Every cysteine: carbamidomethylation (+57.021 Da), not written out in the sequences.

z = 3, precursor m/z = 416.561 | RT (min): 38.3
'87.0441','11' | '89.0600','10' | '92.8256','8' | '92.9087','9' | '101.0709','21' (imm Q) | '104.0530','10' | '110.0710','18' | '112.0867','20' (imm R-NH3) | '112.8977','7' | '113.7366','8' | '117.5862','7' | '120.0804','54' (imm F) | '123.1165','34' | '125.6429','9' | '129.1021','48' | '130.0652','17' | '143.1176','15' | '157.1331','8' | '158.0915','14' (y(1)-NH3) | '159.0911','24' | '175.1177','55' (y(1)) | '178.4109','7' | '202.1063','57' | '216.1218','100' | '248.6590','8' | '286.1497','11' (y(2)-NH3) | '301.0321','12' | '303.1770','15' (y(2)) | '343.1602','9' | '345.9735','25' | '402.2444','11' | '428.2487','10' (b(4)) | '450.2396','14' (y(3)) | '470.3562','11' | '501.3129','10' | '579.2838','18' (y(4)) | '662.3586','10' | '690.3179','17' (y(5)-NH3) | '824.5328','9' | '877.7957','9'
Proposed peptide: LKDALQEFQR
Estimated probability: 0.98
PTMs: none
Theoretical neutral mass: 1246.6670 Da
Intensity explained: 32%
Backbone bonds with an ion: 5 of 9
Source protein: Uncharacterized protein (NITMOv2_4135, A0A0K2GIS9)
Residues: 152-161
Residues the ladder does not order: L1-A4, L5-Q6

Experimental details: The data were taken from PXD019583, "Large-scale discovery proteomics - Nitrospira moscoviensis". The material is from Nitrospira moscoviensis. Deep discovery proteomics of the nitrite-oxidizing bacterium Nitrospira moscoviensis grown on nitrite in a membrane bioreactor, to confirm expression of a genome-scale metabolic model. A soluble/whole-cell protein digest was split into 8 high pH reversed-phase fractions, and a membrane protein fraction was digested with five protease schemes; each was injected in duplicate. Conditions of this sample: run type: fraction series; strain: M-1; genome: NZ_CP011801.1; material: cells; medium: NOB mineral salts medium with nitrite; setting: membrane bioreactor, steady state; extract: soluble protein fraction, high pH reversed-phase fractionated; fraction: high pH fraction 5. Protein digestion was performed with trypsin. Instrument used: Q Exactive.